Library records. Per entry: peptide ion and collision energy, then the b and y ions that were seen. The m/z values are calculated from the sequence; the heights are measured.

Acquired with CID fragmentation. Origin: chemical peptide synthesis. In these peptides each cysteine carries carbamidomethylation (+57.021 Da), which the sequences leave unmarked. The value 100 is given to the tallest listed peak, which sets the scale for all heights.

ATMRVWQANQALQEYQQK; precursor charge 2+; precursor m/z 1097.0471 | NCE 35
403.230: 9 = y3;
460.234: 10 = b4;
559.302: 8 = b5;
566.293: 32 = y4;
593.793: 3 = b10^2;
625.312: 2 = y10^2;
629.311: 3 = b11^2;
660.831: 7 = y11^2;
685.854: 3 = b12^2;
695.336: 29 = y5;
745.381: 28 = b6;
749.883: 3 = b13^2;
814.404: 8 = b14^2;
817.900: 2 = y13^2;
823.394: 31 = y6;
867.434: 3 = y14^2;
873.440: 52 = b7;
895.936: 5 = b15^2;
936.479: 40 = y7;
944.477: 41 = b8;
945.484: 18 = y15^2;
959.965: 4 = b16^2;
1007.516: 31 = y8;
1011.005: 11 = y16^2;
1023.994: 21 = b17^2;
1058.520: 34 = b9;
1061.529: 12 = y17^2;
1135.574: 9 = y9;
1186.579: 42 = b10;
1249.617: 27 = y10;
1257.616: 58 = b11;
1320.654: 31 = y11;
1370.700: 100 = b12;
1448.713: 12 = y12;
1498.758: 70 = b13;
1627.801: 78 = b14;
1634.792: 10 = y13;
1733.861: 5 = y14;
1790.864: 42 = b15;
1918.923: 34 = b16

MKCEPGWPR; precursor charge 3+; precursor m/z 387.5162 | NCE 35
130.575: 2 = b2^2;
136.589: 3 = y2^2;
175.119: 5 = y1;
229.629: 6 = y3^2;
260.143: 5 = b2;
272.172: 83 = y2;
275.112: 6 = b4^2;
306.666: 43 = y5^2;
323.638: 15 = b5^2;
352.149: 20 = b6^2;
420.173: 4 = b3;
445.188: 44 = b7^2;
451.203: 28 = y7^2;
458.251: 28 = y3;
493.715: 1 = b8^2;
515.273: 100 = y4;
549.216: 13 = b4;
612.325: 14 = y5;
703.290: 4 = b6;
901.398: 1 = y7

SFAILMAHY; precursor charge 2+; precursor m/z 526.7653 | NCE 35
182.081: 8 = y1;
235.108: 35 = b2;
261.112: 2 = y4^2;
306.145: 48 = b3;
319.140: 34 = y2;
374.197: 4 = y6^2;
390.177: 22 = y3;
409.715: 4 = y7^2;
419.229: 55 = b4;
436.228: 11 = b8^2;
483.249: 3 = y8^2;
521.218: 8 = y4;
532.313: 5 = b5;
634.302: 100 = y5;
663.353: 13 = b6;
734.391: 6 = b7;
747.386: 36 = y6;
818.423: 78 = y7;
871.449: 23 = b8

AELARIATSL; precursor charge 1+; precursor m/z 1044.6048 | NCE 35
314.171: 1 = b3;
385.208: 4 = b4;
541.309: 22 = b5;
654.393: 5 = b6;
660.404: 5 = y6;
725.430: 4 = b7;
731.441: 11 = y7;
826.478: 12 = b8;
844.525: 100 = y8;
913.510: 33 = b9

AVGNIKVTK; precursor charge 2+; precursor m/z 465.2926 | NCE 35
147.113: 7 = y1;
171.113: 17 = b2;
228.134: 3 = b3;
248.160: 9 = y2;
294.708: 1 = y5^2;
341.716: 2 = b7^2;
342.177: 5 = b4;
347.229: 9 = y3;
351.729: 5 = y6^2;
380.240: 100 = y7^2;
392.240: 2 = b8^2;
429.774: 33 = y8^2;
455.261: 21 = b5;
475.324: 12 = y4;
583.356: 3 = b6;
588.408: 11 = y5;
682.425: 10 = b7;
702.451: 6 = y6;
759.472: 93 = y7;
783.472: 21 = b8

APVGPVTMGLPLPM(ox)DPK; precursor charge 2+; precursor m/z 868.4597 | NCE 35
244.166: 5 = y2;
268.166: 2 = b3;
325.187: 6 = b4;
359.193: 4 = y3;
422.240: 4 = b5;
492.265: 1 = y9^2;
506.228: 2 = y4;
521.308: 12 = b6;
557.785: 5 = y10^2;
603.281: 58 = y5;
608.309: 2 = y11^2;
622.356: 13 = b7;
706.370: 7 = y13^2;
716.365: 7 = y6;
734.881: 19 = y14^2;
753.396: 24 = b8;
784.415: 2 = y15^2;
810.418: 10 = b9;
813.417: 100 = y7;
832.941: 18 = y16^2;
923.502: 44 = b10;
926.502: 11 = y8;
983.523: 51 = y9;
1020.555: 4 = b11;
1114.563: 26 = y10;
1133.639: 45 = b12;
1215.611: 29 = y11;
1230.692: 1 = b13;
1314.680: 2 = y12;
1377.727: 4 = b14;
1411.732: 12 = y13;
1468.754: 12 = y14;
1492.754: 75 = b15;
1567.822: 5 = y15

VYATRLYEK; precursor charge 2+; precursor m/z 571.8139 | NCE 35
263.139: 22 = b2;
276.155: 8 = y2;
296.166: 8 = b5^2;
334.176: 4 = b3;
405.229: 2 = y6^2;
434.240: 2 = b7^2;
435.224: 4 = b4;
439.219: 10 = y3;
440.748: 37 = y7^2;
498.761: 65 = b8^2;
522.280: 84 = y8^2;
552.303: 12 = y4;
591.325: 12 = b5;
704.409: 14 = b6;
708.404: 6 = y5;
809.452: 24 = y6;
867.472: 45 = b7;
880.489: 100 = y7;
996.515: 67 = b8;
1043.552: 10 = y8